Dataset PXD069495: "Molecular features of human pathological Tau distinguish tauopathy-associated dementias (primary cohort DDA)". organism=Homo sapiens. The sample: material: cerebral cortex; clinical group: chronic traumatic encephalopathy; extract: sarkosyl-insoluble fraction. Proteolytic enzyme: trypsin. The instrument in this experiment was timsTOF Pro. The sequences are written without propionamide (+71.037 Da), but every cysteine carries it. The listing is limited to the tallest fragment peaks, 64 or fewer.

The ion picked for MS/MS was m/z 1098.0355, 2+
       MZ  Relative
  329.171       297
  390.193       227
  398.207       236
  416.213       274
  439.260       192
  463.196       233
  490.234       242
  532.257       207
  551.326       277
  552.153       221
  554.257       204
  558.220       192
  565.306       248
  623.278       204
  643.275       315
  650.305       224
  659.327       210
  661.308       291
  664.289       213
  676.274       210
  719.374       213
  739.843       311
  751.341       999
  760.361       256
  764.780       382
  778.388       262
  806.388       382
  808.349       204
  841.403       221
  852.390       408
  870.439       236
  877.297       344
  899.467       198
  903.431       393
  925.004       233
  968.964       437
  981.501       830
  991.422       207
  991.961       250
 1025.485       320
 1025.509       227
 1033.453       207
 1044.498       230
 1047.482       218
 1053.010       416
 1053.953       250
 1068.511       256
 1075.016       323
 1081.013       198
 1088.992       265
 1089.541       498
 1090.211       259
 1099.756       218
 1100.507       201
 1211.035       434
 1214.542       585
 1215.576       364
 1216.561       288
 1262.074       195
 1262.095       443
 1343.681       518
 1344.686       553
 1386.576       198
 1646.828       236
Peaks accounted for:
b6: 751.341
y8: 981.501
b10: 1214.542
y11 isotope: 1344.686
y11: 1343.681
b7: 852.390
b15^2+: 903.431
y13-NH3^2+: 778.388
y3: 390.193
b5: 623.278
Sequence: PYQSFQTPQHPSFLFQDK
Confidence: 55%
Other possibilities: anything else (45%)